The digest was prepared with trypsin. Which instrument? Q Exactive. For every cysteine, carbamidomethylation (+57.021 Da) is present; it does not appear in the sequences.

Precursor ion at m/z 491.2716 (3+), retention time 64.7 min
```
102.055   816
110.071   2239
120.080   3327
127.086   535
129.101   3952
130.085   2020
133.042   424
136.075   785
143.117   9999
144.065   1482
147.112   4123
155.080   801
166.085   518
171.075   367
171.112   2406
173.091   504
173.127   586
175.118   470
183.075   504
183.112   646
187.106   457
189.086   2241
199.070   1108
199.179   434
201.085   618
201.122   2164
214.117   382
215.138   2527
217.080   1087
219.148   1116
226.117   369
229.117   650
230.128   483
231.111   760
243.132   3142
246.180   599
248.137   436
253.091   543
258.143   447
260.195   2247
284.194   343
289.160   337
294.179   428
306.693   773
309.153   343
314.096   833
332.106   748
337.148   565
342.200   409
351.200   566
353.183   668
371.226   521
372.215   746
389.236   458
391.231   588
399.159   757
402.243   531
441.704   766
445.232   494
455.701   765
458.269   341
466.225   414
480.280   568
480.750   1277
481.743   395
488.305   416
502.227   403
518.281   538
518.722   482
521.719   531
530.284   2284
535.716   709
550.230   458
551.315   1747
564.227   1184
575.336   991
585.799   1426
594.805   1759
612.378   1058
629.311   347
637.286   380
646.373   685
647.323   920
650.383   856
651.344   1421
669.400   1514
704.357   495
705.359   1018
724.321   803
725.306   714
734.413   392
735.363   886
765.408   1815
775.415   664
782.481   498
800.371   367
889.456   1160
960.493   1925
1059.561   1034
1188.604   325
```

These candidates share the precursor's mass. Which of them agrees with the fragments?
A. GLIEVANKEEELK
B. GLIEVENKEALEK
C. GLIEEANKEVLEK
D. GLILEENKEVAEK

Option: A; peptide: GLIEVANKEEELK. Matched b and y ions stand at 17 for A, 11 for B, 10 for C and 6 for D.

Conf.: 99%
Assigned peaks: 102.055 -> imm(E); 129.101 -> y1-H2O; 130.085 -> y1-NH3; 143.117 -> a2; 147.112 -> y1; 171.112 -> b2; 260.195 -> y2; 284.194 -> b3; 342.200 -> internal-IEV; 371.226 -> y3-H2O; 372.215 -> y3-NH3; 389.236 -> y3; 445.232 -> y7(2+); 480.750 -> y8(2+); 518.281 -> y4; 530.284 -> y9(2+); 585.799 -> y10-H2O(2+); 594.805 -> y10(2+); 629.311 -> y5-H2O; 647.323 -> y5; 651.344 -> y11(2+); 775.415 -> y6; 889.456 -> y7; 960.493 -> y8; 1059.561 -> y9; 1188.604 -> y10